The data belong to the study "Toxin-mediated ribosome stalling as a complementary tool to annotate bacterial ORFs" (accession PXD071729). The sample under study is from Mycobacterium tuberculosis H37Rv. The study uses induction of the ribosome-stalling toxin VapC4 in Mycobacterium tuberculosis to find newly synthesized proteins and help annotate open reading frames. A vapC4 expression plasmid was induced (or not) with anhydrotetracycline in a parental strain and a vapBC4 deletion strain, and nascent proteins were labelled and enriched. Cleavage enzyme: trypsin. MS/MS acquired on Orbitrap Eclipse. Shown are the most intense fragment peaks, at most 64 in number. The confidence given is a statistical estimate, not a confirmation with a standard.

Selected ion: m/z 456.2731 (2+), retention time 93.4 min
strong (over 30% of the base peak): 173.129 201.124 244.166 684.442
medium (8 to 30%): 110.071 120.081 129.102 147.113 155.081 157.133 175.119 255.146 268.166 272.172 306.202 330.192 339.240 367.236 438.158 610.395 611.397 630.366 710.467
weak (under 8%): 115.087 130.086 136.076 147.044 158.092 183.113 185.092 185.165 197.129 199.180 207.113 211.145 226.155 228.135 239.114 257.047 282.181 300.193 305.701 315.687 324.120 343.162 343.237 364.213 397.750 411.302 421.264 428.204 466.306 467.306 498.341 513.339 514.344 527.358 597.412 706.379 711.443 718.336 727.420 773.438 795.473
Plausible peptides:
1. ALPPAIMAK (90%)
Error: +0.7 ppm
Matched intensity: 17%
Neutral mass: 910.532 Da
Stretches of unproven order: A1-L2, P4-A8
Fragment annotation: 129.102 = y1-H2O; 130.086 = y1-NH3; 147.113 = y1; 157.133 = a2; 201.124 = y2-NH3; 282.181 = b3; 315.687 = y6++; 364.213 = y7++; 630.366 = y6; 727.420 = y7
Probable co-eluting peptide: TVVPGIVPK (2+, m/z 455.29): 244.166 = y2; 300.193 = b3; 343.237 = y3; 513.339 = y5; 610.395 = y6